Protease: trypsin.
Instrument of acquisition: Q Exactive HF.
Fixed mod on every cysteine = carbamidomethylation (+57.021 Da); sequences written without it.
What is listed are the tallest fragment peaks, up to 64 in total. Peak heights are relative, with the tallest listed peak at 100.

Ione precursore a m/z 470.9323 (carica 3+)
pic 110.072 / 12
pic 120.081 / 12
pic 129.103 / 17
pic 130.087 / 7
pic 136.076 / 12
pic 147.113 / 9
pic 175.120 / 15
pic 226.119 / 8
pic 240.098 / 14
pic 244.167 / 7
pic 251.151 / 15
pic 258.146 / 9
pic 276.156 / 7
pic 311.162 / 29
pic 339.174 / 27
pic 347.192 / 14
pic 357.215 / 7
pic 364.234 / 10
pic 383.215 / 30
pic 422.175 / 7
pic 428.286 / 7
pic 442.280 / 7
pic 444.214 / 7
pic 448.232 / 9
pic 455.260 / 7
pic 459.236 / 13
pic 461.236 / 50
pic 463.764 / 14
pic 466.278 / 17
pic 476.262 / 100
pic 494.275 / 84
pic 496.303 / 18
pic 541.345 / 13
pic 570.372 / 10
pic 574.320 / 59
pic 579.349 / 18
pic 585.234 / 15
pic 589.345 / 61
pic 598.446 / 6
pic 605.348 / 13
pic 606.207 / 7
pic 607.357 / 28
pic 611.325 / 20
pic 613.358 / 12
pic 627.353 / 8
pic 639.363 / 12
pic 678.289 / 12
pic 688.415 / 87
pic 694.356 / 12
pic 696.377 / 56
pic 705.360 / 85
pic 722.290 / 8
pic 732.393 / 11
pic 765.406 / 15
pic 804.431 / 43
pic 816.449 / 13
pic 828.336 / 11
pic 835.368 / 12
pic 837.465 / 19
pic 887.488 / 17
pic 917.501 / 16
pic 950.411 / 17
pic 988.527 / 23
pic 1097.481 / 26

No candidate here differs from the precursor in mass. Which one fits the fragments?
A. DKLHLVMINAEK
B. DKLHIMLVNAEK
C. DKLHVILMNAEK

Chosen: A (DKLHLVMINAEK). The b and y ion matches total 11 for A, 9 for B and 8 for C.

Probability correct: 99%
Peak labels:
110.072,immonium H
129.103,y1-H2O
130.087,y1-NH3
147.113,y1
226.119,b2-H2O
251.151,internal-LH
258.146,y2-H2O
276.156,y2
347.192,y3
357.215,b3
364.234,internal-LHL
444.214,y4-NH3
461.236,y4
466.278,a4
476.262,b4-H2O
494.275,b4
574.320,y5
589.345,b5-H2O
607.357,b5
688.415,b6-H2O
705.360,y6
804.431,y7
837.465,b7